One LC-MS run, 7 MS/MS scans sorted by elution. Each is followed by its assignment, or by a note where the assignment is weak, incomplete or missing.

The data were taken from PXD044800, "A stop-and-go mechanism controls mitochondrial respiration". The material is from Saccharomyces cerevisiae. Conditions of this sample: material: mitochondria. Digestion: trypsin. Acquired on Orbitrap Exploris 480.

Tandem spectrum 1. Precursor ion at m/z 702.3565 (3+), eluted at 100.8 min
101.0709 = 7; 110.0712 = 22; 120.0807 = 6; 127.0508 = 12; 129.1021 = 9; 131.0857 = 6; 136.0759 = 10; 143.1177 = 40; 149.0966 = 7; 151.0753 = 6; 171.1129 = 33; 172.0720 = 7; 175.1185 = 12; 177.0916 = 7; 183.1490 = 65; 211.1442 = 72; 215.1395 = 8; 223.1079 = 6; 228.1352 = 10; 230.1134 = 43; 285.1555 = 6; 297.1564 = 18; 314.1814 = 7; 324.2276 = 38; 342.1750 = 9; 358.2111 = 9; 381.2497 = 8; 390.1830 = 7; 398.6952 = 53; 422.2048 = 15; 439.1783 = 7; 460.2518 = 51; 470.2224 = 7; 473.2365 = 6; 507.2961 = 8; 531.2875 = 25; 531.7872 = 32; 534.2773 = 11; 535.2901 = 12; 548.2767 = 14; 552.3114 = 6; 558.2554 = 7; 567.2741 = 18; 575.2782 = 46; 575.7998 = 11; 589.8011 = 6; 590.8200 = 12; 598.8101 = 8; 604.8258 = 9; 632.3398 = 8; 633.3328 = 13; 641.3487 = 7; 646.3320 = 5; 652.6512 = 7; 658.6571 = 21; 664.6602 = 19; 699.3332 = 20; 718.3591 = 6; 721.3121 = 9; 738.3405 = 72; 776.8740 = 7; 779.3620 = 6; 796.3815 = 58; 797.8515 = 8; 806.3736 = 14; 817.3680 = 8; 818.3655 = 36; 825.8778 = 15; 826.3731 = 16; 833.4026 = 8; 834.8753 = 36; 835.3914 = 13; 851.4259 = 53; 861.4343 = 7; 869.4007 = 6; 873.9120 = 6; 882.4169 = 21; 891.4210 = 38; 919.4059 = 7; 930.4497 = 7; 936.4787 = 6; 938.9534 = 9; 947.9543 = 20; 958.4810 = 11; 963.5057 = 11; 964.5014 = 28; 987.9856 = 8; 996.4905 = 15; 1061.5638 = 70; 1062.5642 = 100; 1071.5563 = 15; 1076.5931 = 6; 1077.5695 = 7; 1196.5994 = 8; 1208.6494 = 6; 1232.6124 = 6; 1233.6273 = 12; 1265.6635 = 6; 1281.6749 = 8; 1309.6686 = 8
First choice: IPLLGPTLEDHTPPEDKPN with a sodium ion in place of a proton (+21.982 Da); the site is not settled
Est. probability: 90%
Other candidates: none close
Protein match: Cytochrome b-c1 complex subunit 10, mitochondrial (QCR10, P37299)
Fragment assignments: 230.1134: y2+, 358.2111: y3+, 473.2365: y4+, 699.3332: y6+, 796.3815: y7+, 398.6952: y7++, 806.3736: y14++, 834.8753: y15++, 891.4210: y16++, 947.9543: y17++, 996.4905: y18++, 664.6602: y18+++, 211.1442: b2+, 324.2276: b3+, 1071.5563: b10+, 1208.6494: b11+, 604.8258: b11++, 1309.6686: b12+, 779.3620: y7-NH3+, 390.1830: y7-NH3++, 797.8515: y14-NH3++, 825.8778: y15-H2O++, 826.3731: y15-NH3++, 882.4169: y16-H2O++, 938.9534: y17-H2O++, 987.9856: y18-NH3++, 646.3320: b12-H2O++, 183.1490: a2+, 1281.6749: a12+, 381.2497: internal PLLG, 470.2224: internal PEDK, 567.2741: internal PPEDK, 110.0712: imm(H)

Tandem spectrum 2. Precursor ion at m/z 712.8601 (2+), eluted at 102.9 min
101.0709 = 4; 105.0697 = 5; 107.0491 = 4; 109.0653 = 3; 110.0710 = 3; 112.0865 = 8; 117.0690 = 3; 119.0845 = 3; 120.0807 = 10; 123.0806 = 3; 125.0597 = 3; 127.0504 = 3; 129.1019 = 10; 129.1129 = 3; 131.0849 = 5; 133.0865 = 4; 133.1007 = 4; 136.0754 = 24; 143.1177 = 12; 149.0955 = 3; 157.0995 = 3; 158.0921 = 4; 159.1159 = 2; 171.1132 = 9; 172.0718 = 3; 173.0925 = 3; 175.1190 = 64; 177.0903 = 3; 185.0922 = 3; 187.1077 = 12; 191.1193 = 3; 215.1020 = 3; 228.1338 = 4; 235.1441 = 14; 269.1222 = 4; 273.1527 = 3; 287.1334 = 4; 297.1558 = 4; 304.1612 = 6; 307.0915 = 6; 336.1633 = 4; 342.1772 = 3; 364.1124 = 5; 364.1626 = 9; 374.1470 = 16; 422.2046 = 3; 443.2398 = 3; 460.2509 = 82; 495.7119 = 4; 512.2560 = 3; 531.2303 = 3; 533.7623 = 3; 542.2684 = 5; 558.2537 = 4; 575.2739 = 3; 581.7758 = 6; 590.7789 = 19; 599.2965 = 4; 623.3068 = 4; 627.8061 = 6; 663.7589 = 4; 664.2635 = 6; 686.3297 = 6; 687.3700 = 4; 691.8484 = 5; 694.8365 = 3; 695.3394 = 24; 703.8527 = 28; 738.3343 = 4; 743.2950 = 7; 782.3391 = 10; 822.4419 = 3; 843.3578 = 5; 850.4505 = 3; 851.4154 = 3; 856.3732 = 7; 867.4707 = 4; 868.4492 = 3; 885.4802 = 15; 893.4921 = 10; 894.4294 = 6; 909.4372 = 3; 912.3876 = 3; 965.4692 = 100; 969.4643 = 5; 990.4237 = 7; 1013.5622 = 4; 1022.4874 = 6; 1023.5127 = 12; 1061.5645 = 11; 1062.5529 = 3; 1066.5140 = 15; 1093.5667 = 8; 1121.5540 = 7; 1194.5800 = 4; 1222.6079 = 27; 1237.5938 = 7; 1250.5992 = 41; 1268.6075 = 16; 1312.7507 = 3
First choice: not identified

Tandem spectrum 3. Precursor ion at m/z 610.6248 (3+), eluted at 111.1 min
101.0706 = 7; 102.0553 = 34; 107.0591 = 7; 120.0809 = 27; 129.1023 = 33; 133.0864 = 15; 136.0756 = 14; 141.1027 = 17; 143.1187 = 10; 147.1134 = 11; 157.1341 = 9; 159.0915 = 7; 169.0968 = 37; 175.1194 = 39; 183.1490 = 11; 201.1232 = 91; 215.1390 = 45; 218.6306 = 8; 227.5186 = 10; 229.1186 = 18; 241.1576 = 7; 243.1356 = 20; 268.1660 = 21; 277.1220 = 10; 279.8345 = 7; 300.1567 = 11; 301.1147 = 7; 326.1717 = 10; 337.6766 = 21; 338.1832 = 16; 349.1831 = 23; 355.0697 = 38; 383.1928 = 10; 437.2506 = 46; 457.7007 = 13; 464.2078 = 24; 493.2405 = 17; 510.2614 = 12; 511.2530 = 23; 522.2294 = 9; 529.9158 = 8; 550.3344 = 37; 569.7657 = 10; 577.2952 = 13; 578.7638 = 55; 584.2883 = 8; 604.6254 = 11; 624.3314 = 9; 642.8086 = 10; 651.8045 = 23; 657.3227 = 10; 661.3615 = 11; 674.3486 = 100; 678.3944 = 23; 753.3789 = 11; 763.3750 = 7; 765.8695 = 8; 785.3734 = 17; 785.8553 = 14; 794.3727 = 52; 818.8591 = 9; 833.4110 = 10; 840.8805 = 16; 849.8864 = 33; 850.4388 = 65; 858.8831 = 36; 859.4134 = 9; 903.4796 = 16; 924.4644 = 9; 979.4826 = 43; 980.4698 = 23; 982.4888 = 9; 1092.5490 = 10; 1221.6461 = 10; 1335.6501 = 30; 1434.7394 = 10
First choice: LEGIDVFDTKPLDSSR and a calcium ion in place of two protons (+37.947 Da), position not fixed by the fragments
Est. probability: 90%
Other candidates: none close
Protein match: Cytochrome c oxidase subunit 4, mitochondrial (COX4, P04037)
Fragment assignments: 175.1194: y1+, 349.1831: y3+, 464.2078: y4+, 577.2952: y5+, 674.3486: y6+, 337.6766: y6++, 903.4796: y8+, 651.8045: y11++, 765.8695: y13++, 794.3727: y14++, 529.9158: y14+++, 858.8831: y15++, 243.1356: b2+, 300.1567: b3+, 578.7638: b10++, 657.3227: y6-NH3+, 642.8086: y11-H2O++, 785.3734: y14-H2O++, 785.8553: y14-NH3++, 849.8864: y15-H2O++, 510.2614: b5-H2O+, 569.7657: b10-H2O++, 215.1390: a2+, 604.6254: parent-H2O+++, 201.1232: internal ID-CO, 229.1186: internal ID, 326.1717: internal PLD, 102.0553: imm(E), 120.0809: imm(F)

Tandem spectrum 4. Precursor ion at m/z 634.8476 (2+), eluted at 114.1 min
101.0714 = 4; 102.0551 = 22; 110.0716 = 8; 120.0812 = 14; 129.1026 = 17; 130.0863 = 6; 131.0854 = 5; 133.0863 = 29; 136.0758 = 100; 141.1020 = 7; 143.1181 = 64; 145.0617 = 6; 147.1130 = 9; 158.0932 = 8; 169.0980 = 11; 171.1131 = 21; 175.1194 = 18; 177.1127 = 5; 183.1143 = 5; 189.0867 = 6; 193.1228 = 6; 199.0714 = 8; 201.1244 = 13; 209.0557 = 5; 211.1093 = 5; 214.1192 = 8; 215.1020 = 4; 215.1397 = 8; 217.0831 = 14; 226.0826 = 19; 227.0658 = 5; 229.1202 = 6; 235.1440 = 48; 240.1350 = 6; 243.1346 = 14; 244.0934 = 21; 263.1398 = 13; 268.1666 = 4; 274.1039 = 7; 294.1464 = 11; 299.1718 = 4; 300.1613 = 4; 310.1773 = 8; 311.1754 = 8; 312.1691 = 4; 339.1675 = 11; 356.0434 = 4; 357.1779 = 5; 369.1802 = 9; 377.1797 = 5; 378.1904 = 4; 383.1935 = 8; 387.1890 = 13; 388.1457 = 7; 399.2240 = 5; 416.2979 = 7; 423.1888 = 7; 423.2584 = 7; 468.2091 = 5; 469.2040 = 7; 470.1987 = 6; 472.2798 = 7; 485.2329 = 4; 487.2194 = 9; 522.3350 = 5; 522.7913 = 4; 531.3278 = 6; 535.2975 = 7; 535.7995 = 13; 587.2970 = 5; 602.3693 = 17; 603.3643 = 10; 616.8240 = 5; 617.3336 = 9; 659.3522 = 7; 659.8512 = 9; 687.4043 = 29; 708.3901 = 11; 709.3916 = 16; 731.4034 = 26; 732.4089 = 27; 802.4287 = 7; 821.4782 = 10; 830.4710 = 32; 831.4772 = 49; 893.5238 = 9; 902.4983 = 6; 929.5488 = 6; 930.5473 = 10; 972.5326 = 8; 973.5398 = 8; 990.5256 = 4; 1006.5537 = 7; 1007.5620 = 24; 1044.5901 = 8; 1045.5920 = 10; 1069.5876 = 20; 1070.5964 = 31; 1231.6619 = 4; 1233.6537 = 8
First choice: YVNALADVLYK
Est. probability: 95%
Other candidates: none close
Theoretical neutral mass: 1267.6812 Da; Matched intensity: 20%; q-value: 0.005; Protein match: Cytochrome b-c1 complex subunit 2, mitochondrial (QCR2, P07257)
Fragment assignments: 147.1130: y1+, 310.1773: y2+, 423.2584: y3+, 522.3350: y4+, 708.3901: y6+, 821.4782: y7+, 1006.5537: y9+, 263.1398: b2+, 377.1797: b3+, 129.1026: y1-H2O+, 130.0863: y1-NH3+, 235.1440: a2+, 136.0758: imm(Y)

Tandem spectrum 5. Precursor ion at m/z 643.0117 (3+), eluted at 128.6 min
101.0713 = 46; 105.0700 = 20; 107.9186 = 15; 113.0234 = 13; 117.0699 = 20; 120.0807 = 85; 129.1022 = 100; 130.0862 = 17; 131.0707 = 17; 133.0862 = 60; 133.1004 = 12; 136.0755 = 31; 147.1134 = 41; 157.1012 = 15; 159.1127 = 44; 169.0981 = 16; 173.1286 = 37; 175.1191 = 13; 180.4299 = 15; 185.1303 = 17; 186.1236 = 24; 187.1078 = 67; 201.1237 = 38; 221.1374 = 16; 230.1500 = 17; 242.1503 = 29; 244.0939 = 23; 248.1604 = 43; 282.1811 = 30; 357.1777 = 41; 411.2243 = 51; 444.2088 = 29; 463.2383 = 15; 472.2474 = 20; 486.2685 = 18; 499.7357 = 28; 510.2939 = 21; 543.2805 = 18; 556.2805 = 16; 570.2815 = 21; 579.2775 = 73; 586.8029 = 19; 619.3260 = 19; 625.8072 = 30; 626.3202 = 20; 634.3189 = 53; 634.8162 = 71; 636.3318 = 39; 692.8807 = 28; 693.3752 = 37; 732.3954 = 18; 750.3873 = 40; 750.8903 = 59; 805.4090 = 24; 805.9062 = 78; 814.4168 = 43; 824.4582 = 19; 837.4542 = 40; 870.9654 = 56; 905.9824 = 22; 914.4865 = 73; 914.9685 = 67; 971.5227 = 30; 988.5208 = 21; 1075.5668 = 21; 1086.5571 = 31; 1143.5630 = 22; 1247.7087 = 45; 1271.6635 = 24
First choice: VSLQDIK(cam)DFADKVYTK
Est. probability: 70%
Other candidates: none close
Fragment assignments: 147.1134: y1+, 248.1604: y2+, 411.2243: y3+, 510.2939: y4+, 824.4582: y7+, 971.5227: y8+, 486.2685: y8++, 1086.5571: y9+, 1271.6635: y10+, 636.3318: y10++, 692.8807: y11++, 750.3873: y12++, 814.4168: y13++, 870.9654: y14++, 914.4865: y15++, 187.1078: b2+, 543.2805: b5+, 129.1022: y1-H2O+, 130.0862: y1-NH3+, 230.1500: y2-H2O+, 805.4090: y13-H2O++, 805.9062: y13-NH3++, 905.9824: y15-NH3++, 169.0981: b2-H2O+, 282.1811: b3-H2O+, 159.1127: a2+, 173.1286: internal SL-CO, 201.1237: internal SL, 242.1503: internal LQ, 244.0939: internal QD, 357.1777: internal LQD, 444.2088: internal SLQD, 101.0713: imm(Q), 120.0807: imm(F), 136.0755: imm(Y), 750.8903: y12++ M+1

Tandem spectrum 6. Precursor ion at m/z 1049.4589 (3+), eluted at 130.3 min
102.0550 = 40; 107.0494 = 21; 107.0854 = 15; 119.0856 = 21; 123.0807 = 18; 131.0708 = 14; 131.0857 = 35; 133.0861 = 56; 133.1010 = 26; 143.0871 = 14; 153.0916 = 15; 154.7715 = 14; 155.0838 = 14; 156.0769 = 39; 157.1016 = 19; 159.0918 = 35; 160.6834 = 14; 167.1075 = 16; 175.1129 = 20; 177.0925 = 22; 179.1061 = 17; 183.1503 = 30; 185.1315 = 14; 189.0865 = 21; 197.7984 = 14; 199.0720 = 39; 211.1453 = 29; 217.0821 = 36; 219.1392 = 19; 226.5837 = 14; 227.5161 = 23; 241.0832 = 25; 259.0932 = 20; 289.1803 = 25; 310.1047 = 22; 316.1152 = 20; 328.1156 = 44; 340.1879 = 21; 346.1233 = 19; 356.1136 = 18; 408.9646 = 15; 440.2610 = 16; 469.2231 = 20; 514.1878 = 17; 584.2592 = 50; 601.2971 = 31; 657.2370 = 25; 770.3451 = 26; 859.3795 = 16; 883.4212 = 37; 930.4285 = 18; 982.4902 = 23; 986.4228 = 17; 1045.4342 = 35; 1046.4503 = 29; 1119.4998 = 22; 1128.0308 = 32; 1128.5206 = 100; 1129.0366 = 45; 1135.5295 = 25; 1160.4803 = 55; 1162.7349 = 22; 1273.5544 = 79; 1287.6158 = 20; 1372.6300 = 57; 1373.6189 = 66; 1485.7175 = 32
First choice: ETEEGESEPIEEDWLVLDDAEETKESH at M+1
Est. probability: 90%
Other candidates: none close
Theoretical neutral mass: 3144.3419 Da; Matched intensity: 37%; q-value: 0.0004; Protein match: F1F0 ATP synthase subunit h (ATP14, A7A1H7)
Fragment assignments: 156.0769: y1+, 601.2971: y5+, 859.3795: y7+, 930.4285: y8+, 1045.4342: y9+, 1160.4803: y10+, 1273.5544: y11+, 1372.6300: y12+, 1485.7175: y13+, 1128.0308: y19++, 584.2592: y5-NH3+, 1119.4998: y19-NH3++, 657.2370: b6-H2O+, 102.0550: a1+, 316.1152: internal EEG, 328.1156: internal ESE-H2O, 340.1879: internal EPI, 346.1233: internal ESE, 770.3451: internal PIEEDW, 159.0918: imm(W)

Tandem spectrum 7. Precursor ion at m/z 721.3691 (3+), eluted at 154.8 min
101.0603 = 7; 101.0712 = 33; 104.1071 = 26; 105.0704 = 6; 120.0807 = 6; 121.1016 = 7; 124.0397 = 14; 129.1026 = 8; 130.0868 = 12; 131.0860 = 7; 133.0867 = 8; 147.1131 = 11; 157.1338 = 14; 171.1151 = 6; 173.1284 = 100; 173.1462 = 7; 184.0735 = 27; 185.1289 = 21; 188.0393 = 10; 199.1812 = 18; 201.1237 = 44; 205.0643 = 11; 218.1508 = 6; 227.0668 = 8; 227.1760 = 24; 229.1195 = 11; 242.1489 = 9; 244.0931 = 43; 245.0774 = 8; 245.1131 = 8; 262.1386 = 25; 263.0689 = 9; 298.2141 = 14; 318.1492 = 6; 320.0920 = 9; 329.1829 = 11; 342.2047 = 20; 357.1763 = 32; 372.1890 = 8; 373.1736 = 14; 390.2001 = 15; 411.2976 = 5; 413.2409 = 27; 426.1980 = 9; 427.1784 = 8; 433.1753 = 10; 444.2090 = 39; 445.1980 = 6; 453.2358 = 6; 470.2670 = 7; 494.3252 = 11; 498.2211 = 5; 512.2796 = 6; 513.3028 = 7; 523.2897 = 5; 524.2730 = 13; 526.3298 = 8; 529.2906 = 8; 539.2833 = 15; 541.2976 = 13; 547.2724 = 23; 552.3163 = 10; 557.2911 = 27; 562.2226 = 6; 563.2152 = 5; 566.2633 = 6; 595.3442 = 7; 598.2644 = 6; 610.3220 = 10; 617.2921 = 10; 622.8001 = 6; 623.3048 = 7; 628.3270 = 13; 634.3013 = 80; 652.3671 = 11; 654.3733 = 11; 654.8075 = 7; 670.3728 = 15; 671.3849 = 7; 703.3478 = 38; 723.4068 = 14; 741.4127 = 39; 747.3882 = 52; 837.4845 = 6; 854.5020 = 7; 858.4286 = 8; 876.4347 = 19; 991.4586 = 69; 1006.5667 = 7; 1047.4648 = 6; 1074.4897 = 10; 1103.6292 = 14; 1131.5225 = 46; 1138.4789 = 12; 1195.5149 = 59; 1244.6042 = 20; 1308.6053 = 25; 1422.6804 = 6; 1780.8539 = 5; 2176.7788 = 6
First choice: no confident match